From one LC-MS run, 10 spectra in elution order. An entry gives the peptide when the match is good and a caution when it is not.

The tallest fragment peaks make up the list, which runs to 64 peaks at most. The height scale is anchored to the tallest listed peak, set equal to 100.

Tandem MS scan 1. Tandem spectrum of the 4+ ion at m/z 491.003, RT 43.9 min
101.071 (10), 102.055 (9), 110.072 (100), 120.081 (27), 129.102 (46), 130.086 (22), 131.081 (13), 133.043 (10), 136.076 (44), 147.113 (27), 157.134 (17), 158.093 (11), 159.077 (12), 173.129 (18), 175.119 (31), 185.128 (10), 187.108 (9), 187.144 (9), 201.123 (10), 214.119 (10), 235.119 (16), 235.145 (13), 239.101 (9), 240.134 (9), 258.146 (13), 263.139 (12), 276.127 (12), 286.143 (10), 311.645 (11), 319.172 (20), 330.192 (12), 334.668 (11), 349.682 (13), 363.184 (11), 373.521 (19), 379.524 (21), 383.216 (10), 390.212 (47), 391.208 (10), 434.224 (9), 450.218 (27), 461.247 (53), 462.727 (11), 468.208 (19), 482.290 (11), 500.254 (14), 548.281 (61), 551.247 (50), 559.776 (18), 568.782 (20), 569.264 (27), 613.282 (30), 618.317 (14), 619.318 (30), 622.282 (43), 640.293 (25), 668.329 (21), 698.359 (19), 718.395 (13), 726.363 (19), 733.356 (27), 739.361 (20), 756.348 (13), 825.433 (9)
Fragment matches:
y1: 147.113
y3: 363.184
y4: 450.218
y5: 613.282
y6: 726.363
y7: 825.433
b2: 235.119
b10(2+): 568.782
b10(3+): 379.524
b11(2+): 618.317
y1-18: 129.102
y1-17: 130.086
y2-18: 258.146
b3-18: 330.192
b8-17(2+): 434.224
b10-18(2+): 559.776
immonium Q: 101.071
immonium E: 102.055
immonium H: 110.072
immonium Y: 136.076
Interpretation: HPIHTGLQHS[Formyl]VIYSSEK
Match probability: 20%
Alternative assignments: HPIHT[Formyl]GLQHSVIYSSEK 15%
These differ only in where the modification sits.

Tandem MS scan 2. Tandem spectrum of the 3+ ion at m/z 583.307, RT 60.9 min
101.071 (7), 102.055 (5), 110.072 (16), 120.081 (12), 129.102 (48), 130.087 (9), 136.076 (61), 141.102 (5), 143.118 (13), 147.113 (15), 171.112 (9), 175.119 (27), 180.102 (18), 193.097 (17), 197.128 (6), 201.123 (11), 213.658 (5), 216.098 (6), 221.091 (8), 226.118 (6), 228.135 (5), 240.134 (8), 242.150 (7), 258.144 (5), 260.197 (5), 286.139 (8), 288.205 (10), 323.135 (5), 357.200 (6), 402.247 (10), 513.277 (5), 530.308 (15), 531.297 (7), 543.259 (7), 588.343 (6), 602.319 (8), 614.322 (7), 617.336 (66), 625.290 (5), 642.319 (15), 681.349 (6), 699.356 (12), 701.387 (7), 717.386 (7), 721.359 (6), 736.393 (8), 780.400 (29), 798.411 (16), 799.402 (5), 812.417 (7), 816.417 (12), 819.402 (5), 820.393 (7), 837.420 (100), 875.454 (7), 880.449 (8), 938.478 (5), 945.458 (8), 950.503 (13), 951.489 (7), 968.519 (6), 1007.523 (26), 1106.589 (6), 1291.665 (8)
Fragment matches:
y1: 175.119
y2: 288.205
y3: 402.247
y4: 530.308
y5: 617.336
y6: 780.400
y7: 837.420
y8: 950.503
y9: 1007.523
y10: 1106.589
y12: 1291.665
b6: 642.319
b8: 798.411
b10: 968.519
y4-17: 513.277
y7-18: 819.402
y7-17: 820.393
y13-18(2+): 701.387
y15-17(2+): 816.417
b6-17: 625.290
b10-17: 951.489
a6: 614.322
internal-GL-28: 143.118
internal-GL: 171.112
internal-GY-28: 193.097
internal-SQ: 216.098
internal-GY: 221.091
internal-QV: 228.135
immonium Q: 101.071
immonium Y: 136.076
Interpretation: VN[Deamidated]NKGQVGLGYSQNIR
Match probability: 65%
Alternative assignments: VNN[Deamidated]KGQVGLGYSQNIR 30%
These differ only in where the modification sits.
Source protein: Voltage-dependent anion-selective channel protein 2 (DPMN_181893, A0A9D4DEK2)

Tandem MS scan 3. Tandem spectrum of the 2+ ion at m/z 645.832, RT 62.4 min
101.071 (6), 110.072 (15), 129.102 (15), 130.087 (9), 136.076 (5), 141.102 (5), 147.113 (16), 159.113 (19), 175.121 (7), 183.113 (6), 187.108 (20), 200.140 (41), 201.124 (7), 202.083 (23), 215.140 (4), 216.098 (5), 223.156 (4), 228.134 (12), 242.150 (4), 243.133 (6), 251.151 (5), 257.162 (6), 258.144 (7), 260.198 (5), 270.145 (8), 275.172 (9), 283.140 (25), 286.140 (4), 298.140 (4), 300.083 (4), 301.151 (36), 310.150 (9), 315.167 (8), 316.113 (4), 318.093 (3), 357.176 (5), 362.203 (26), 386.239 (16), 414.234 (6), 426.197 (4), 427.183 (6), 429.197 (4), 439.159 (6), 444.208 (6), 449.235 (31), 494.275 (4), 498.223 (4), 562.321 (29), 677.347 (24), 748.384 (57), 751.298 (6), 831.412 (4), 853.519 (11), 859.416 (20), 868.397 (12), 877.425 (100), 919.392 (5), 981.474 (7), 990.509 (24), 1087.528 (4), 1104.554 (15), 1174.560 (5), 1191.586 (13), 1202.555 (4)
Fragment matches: no assignments
Interpretation: unassigned

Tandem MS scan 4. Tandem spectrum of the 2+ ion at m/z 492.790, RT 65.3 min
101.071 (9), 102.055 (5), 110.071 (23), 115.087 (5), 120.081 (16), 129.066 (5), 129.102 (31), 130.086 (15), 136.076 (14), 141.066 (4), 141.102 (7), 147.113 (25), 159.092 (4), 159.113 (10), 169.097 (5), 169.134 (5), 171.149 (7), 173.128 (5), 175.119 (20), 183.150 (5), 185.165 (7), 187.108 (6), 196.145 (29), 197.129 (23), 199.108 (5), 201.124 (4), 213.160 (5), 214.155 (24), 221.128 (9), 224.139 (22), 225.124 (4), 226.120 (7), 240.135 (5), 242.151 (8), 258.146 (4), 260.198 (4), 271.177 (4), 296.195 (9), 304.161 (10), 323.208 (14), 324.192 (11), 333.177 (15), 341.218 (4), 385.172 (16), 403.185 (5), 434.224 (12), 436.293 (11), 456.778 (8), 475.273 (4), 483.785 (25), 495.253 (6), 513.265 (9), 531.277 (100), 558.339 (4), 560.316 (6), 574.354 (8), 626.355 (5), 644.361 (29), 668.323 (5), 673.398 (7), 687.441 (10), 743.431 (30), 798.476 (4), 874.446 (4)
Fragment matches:
y1: 147.113
y4: 434.224
y5: 531.277
y6: 644.361
y7: 743.431
b2: 242.151
b3: 341.218
y1-18: 129.102
y1-17: 130.086
y5-18: 513.265
y6-18: 626.355
b2-18: 224.139
b2-17: 225.124
b3-18: 323.208
b3-17: 324.192
b4-18: 436.293
a1: 101.071
a2: 214.155
prec-18(2+): 483.785
internal-LV-28: 185.165
internal-LV: 213.160
internal-PSGE[Methyl]: 385.172
Interpretation: QLVLPSGE[Methyl]K
Match probability: 35%
Alternative assignments: none found

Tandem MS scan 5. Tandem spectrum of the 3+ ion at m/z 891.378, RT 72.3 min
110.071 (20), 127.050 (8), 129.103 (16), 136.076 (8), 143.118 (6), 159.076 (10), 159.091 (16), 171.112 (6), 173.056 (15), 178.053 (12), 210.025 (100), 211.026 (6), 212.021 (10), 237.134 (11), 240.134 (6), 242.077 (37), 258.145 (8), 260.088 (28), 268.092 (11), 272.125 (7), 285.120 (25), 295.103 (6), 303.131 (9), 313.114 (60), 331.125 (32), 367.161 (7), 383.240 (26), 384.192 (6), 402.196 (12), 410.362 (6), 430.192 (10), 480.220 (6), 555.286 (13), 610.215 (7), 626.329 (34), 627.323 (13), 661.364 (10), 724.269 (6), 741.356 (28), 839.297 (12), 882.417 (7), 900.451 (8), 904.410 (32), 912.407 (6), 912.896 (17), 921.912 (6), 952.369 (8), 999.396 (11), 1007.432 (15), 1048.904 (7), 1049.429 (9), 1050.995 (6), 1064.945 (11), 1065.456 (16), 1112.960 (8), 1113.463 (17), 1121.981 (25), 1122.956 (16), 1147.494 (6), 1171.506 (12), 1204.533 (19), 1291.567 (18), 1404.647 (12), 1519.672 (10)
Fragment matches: no assignments
Interpretation: unknown

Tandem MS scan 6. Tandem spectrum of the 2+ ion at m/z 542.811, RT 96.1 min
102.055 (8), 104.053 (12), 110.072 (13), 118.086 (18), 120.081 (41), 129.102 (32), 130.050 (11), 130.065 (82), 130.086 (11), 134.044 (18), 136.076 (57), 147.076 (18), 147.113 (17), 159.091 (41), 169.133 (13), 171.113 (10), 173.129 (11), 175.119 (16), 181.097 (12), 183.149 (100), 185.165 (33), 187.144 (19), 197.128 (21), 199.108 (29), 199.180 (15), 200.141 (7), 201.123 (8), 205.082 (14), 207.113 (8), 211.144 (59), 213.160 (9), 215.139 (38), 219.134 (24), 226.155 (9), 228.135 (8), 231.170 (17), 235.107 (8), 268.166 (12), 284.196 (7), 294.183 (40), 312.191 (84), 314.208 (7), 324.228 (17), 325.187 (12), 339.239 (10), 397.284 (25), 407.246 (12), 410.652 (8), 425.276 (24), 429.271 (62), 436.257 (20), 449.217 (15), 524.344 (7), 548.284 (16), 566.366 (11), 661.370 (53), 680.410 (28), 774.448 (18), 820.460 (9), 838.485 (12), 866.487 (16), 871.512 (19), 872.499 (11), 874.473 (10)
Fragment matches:
y1: 118.086
y2: 219.134
b2: 226.155
b3: 339.239
b5: 566.366
b6: 680.410
b7: 866.487
y2-18: 201.123
b4-17: 436.257
immonium W: 159.091
Interpretation: KPININWTV
Match probability: 85%
Alternative assignments: none found
PTMs: none; Source protein: P-type domain-containing protein (DPMN_025947, A0A9D4LRZ4); Residues the ladder does not order: K1-P2, N4-I5

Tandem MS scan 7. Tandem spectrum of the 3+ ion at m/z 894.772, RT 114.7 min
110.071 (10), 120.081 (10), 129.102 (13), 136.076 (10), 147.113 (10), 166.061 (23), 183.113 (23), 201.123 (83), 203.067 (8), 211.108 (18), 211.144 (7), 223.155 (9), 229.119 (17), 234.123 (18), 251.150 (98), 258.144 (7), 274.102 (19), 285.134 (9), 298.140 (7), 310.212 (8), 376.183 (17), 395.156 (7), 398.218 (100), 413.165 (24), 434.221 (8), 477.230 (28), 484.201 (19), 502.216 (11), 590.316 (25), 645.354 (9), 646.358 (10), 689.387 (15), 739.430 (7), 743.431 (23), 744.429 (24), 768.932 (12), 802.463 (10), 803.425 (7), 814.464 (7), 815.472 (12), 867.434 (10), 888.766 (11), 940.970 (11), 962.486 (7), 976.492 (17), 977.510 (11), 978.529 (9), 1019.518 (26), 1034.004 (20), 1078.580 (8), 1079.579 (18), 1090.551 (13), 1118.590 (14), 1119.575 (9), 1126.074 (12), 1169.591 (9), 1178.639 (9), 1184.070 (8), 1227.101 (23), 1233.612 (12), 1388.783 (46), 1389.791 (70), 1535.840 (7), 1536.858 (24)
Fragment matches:
y1: 147.113
y4: 376.183
y5: 477.230
y6: 590.316
y7: 689.387
y8: 802.463
y9: 962.486
y10: 1019.518
y11: 1118.590
y12: 1233.612
y16(2+): 867.434
y17(2+): 940.970
y18(2+): 976.492
y19(2+): 1034.004
y20(2+): 1090.551
y21(2+): 1126.074
y23(2+): 1227.101
b2: 229.119
b5: 502.216
y1-18: 129.102
b2-18: 211.108
b3-18: 298.140
b4-18: 413.165
b5-18: 484.201
a2: 201.123
prec-17(3+): 888.766
internal-SDA: 274.102
immonium F: 120.081
Interpretation: EVSDALDAFEKDKDVGC[Carbamidomethyl]IVLTGGDK with an M+1 precursor
Match probability: 99%
Alternative assignments: none found
PTMs: carbamidomethylation on C17; Source protein: Enoyl-CoA hydratase, mitochondrial (DPMN_190724, A0A9D4B6D9); Residues the ladder does not order: E1-V2, S3-D4, E10-K13, G22-D24

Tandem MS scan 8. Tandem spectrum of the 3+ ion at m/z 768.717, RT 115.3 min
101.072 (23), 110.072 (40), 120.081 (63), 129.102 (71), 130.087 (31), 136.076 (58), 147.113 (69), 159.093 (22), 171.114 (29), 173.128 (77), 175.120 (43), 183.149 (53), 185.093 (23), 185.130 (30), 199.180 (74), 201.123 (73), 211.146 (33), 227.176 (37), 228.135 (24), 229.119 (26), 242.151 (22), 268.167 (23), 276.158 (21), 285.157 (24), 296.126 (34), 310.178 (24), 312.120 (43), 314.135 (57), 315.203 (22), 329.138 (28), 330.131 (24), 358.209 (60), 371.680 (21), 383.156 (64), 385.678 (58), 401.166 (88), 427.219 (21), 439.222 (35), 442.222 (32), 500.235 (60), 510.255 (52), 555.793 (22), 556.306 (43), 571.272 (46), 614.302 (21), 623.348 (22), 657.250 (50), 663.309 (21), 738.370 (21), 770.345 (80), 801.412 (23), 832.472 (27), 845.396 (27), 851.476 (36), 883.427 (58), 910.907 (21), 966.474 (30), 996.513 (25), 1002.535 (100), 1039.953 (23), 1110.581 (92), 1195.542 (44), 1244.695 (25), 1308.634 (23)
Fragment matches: no assignments
Interpretation: unknown

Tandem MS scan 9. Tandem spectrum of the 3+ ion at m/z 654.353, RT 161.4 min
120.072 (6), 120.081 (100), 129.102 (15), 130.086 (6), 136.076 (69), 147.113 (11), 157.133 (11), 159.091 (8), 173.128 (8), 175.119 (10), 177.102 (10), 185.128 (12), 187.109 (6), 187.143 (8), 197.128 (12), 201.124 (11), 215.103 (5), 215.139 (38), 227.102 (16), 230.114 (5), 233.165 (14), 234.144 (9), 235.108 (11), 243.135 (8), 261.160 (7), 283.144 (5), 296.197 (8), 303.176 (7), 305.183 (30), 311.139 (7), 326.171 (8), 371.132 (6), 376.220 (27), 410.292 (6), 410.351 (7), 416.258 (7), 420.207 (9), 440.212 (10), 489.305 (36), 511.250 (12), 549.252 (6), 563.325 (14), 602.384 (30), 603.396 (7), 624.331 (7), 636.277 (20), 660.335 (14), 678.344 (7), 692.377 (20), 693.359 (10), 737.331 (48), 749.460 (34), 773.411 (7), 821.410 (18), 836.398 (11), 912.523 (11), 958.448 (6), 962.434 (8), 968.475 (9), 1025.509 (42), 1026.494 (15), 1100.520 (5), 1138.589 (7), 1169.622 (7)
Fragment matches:
y1: 147.113
y3: 305.183
y4: 376.220
y5: 489.305
y6: 602.384
y7: 749.460
y8: 912.523
y11: 1169.622
y13(2+): 692.377
b2: 185.128
b6: 678.344
y1-18: 129.102
y1-17: 130.086
b6-18: 660.335
b7-18: 773.411
a2: 157.133
internal-TI-28: 187.143
internal-TI-18: 197.128
internal-TI: 215.139
internal-TQ: 230.114
internal-FI-28: 233.165
internal-AY: 235.108
internal-FI: 261.160
internal-YF-28: 283.144
internal-YF: 311.139
immonium F: 120.081
immonium Y: 136.076
Interpretation: LAYTQTIADAYFIIAGTK with an M+1 precursor
Match probability: 99%
Alternative assignments: none found
PTMs: none; Source protein: N-acylethanolamine-hydrolyzing acid amidase (DPMN_052570, A0A9D4HPX7); Residues the ladder does not order: L1-A2, Y3-Q5, A8-A10, G16-T17

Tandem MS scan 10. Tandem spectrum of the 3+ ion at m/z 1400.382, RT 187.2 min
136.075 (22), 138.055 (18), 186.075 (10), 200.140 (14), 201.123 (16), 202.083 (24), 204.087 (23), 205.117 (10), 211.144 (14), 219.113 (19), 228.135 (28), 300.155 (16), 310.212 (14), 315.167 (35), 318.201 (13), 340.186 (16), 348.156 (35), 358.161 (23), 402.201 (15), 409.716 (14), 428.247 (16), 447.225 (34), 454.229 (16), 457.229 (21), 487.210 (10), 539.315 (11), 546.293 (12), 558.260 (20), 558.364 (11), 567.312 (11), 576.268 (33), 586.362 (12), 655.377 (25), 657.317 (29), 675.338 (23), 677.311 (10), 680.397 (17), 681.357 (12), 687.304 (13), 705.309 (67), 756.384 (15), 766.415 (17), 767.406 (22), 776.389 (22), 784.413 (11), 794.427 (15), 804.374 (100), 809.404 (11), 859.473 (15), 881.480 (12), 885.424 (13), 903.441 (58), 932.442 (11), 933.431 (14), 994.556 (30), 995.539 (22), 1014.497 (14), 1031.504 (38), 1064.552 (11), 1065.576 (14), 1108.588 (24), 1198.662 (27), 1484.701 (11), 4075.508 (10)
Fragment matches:
y2: 205.117
y3: 318.201
y9: 859.473
y12: 1198.662
b2: 219.113
b3: 348.156
b4: 447.225
b5: 576.268
b6: 705.309
b7: 804.374
b8: 903.441
b9: 1031.504
b5-18: 558.260
b6-18: 687.304
b8-18: 885.424
a6: 677.311
internal-VQ-28: 200.140
internal-LS: 201.123
internal-SN: 202.083
internal-PI: 211.144
internal-VQ: 228.135
internal-AEV: 300.155
internal-LSN: 315.167
internal-PIE: 340.186
internal-EVE: 358.161
internal-LLSN: 428.247
internal-PIEGG: 454.229
internal-VEEV: 457.229
internal-PIEGGL: 567.312
immonium Y: 136.075
Interpretation: FAEVEEVVQPILYLLSDYSSMVTGTIN[Deamidated]PIEGGLLSNISV with an M+1 precursor
Match probability: 70%
Alternative assignments: FAEVEEVVQPILYLLSDYSSMVTGTINPIEGGLLSNISV with an M+2 precursor 20%
A deamidated peptide is hard to tell from a heavier isotope of the unmodified one.

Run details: The sample was taken from Dreissena rostriformis bugensis. Quagga mussels (Dreissena bugensis) were exposed for nine days to microplastic particles of polyamide, polyethylene terephthalate, polystyrene or polylactic acid, or to ground mussel shell as a natural particle control. Behaviour, antioxidant enzyme activity and the digestive gland proteome were compared between exposure groups. The sample: material: digestive gland. Protease for the digest: trypsin. These spectra were measured on Q Exactive HF-X.